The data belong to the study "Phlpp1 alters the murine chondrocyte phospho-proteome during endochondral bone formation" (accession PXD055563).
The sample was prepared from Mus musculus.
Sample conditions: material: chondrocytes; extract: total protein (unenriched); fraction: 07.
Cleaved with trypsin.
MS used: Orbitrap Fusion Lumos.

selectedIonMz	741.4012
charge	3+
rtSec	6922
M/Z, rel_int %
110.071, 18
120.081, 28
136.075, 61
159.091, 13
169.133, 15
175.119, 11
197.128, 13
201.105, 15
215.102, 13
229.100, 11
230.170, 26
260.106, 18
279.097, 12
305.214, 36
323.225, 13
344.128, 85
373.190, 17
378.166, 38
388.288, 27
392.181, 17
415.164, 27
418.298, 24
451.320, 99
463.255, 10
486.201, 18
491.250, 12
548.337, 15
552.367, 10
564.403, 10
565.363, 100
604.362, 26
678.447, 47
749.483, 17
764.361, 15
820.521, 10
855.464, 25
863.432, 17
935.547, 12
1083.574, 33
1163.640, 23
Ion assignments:
451.320,y1
565.363,y2
678.447,y3
749.483,y4
820.521,y5
935.547,y6
1163.640,y8
215.102,b2
378.166,b3
491.250,b4
863.432,b7
548.337,y2-NH3
463.255,a4
169.133,int(PV-CO)
197.128,int(PV)
201.105,int(PM-CO)
229.100,int(PM)
260.106,int(MQ)
279.097,int(DY)
344.128,int(PMD)
373.190,int(IMQ)
392.181,int(DYI)
415.164,int(PMDA)
486.201,int(PMDAA)
136.075,immonium Y
305.214,tag ion
Possible identities: {"VDYIMQLPVPMDAALNK[TMTpro]": 0.99}
Mods: a TMTpro tag on K17
Calculated monoisotopic mass: 2221.1811 Da
Explained intensity: 73%
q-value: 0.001
Source protein: Ubiquitin carboxyl-terminal hydrolase 5 (Usp5, P56399)
Protein's organism: Mus musculus
Stretches of unproven order: V1-D2, M5-L7, P8-V9, P10-M11